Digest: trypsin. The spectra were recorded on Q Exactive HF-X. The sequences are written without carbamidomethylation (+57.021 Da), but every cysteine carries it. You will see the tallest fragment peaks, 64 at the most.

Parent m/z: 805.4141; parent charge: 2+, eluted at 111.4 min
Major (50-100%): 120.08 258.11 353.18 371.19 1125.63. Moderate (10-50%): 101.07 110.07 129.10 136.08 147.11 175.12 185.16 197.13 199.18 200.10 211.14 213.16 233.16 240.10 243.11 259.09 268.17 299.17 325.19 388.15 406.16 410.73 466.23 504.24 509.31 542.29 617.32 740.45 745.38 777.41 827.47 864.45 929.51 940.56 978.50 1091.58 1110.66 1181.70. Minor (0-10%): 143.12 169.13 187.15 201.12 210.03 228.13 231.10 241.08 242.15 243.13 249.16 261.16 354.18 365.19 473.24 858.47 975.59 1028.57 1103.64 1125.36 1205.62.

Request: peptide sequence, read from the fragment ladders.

The precursor sits at m/z 805.4141 with charge 2+, so the neutral mass is 1608.814 Da.

y ladder (C-terminus first), start = water + proton (19.018):
y1 147.11: +128.09 = K
y3 365.19: +218.08 = a gap that fits A + M(+15.99), or M + S (order open)
y4 466.23: +101.04 = T
y 777.41: +311.18 = a gap, not read here
y 864.45: +87.04 = S
y 978.50: +114.05 = N
y 1091.58: +113.08 = L/I
From the end of the y ladder to the whole peptide (MH+): 518.24 = a gap, not read here

The b ladder begins at 1.007 (a proton) and is read from the N-terminus:
b2 259.09: +258.08 = possibly E + E
b3 406.16: +147.07 = F

Across the two ladders, b 406.16 to the complement of y 1091.58: 113.09 = L/I

These singly charged ions give only part of the sequence: (258.08 Da)FLLNS(311.18 Da)T(218.08 Da)K. L stands for leucine or isoleucine, which have the same mass.

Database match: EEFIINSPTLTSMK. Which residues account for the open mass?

- EE: calculated 258.085, observed 258.08
- PTL: calculated 311.185, observed 311.18
- SM: calculated 218.073, observed 218.08
Total: 1608.807 Da calculated, 1608.814 Da from the precursor.

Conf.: 99%
Interpreted peaks: y1 at 147.11, y3 at 365.19, y4 at 466.23, y7 at 777.41, y8 at 864.45, y9 at 978.50, y10 at 1091.58, b2 at 259.09, b3 at 406.16, y1-H2O at 129.10, b2-H2O at 241.08, b3-H2O at 388.15, a2 at 231.10, imm F at 120.08